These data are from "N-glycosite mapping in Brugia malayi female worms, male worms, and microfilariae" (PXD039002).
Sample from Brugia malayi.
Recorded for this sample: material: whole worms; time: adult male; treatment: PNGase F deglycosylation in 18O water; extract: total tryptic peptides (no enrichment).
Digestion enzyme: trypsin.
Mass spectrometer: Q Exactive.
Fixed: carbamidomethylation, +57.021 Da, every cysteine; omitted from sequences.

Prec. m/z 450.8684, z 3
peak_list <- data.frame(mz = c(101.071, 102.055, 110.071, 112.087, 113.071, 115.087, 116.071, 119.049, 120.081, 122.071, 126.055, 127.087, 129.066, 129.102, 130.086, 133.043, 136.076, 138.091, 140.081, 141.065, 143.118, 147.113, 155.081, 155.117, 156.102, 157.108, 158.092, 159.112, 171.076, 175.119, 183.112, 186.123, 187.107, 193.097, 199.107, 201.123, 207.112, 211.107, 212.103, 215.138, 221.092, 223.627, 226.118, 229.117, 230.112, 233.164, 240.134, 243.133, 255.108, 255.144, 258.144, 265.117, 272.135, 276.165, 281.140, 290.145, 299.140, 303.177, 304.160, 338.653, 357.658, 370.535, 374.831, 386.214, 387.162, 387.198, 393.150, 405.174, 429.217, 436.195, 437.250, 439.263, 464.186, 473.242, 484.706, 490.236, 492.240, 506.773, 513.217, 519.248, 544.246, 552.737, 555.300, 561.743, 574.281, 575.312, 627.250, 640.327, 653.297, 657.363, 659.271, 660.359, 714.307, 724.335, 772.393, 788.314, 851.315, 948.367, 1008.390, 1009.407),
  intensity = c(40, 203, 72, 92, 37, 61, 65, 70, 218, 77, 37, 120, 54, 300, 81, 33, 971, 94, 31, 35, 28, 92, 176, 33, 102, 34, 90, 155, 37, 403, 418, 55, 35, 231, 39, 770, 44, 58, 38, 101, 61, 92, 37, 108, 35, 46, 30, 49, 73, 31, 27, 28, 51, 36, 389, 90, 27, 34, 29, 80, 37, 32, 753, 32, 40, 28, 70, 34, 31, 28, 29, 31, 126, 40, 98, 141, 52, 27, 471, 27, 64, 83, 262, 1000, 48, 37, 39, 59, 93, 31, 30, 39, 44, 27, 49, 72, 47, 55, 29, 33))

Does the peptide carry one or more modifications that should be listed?
No, none to report.

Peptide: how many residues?
It has 11 residues.

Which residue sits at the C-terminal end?
Arginine, R.

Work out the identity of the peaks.
a1 102.055, imm R-17 112.087, internal PG-28 127.087, imm Y 136.076, internal PG 155.081, y1-18 157.108, y1-17 158.092, y1 175.119, internal GY-28 193.097, a2 201.123, b2-18 211.107, internal GY 221.092, y3^2 223.627, b2 229.117, y2-18 272.135, y4^2 281.140, y2 290.145, y5^2 338.653, y9^3 374.831, internal DDR 387.162, y3-17 429.217, y7^2 484.706, y8^2 513.217, y4-17 544.246, y9-18^2 552.737, y9^2 561.743, y5-17 659.271, y6-17 788.314, y8-17 1008.390

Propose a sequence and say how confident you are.
EVPGYEDDRDR
How sure: confident